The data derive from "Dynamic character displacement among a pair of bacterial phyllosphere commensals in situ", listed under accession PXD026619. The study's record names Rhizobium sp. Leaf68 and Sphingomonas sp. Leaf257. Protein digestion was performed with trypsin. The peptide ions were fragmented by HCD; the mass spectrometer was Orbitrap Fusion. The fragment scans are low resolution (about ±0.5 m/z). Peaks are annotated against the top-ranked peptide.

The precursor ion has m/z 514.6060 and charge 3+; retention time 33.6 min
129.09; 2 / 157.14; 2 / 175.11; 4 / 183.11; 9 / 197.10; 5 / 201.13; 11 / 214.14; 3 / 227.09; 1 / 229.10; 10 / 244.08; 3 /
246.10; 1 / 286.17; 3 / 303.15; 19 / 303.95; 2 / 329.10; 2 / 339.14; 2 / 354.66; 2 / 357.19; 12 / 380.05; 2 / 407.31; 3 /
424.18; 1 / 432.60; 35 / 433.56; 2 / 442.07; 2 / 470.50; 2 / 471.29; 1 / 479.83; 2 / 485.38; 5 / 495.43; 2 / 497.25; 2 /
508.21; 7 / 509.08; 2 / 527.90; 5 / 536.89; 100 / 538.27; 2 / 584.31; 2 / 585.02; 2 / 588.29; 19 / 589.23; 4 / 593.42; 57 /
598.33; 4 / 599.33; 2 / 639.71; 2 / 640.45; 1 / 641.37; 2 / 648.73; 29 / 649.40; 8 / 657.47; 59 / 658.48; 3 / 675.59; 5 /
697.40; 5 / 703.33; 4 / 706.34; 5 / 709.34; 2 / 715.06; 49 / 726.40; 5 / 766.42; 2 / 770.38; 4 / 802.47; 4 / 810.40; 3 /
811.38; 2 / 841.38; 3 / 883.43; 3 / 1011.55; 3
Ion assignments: y1+ +R 175.11 | y2+ +Q 303.15 | y5+ +GVE 588.29 | y6+ +D 703.33 | y7+ +V 802.47 | y8++ +R 479.83 | y9++ +G 508.21 | y10++ +G 536.89 | y11++ +L 593.42 | y12++ +Q 657.47 | y13++ +D 715.06 | b2+ +LD 229.10 | b3+ +Q 357.19 | b10+ 1011.55 | y1-H2O+ 157.14 | y2-NH3+ 286.17 | y10-H2O++ 527.90 | a2+ 201.13 | y12-NH3++ or y12-H2O++ 648.73 | y5+ isotope 589.23
Call: LDQLGGRVDGVEQR
Reliability: 0.99
Alternatives: none in contention
Mass error: +0.3 ppm
From protein: Lipoprotein (N4G62_18015, A0ABU5LVH3)
Residues: 76-89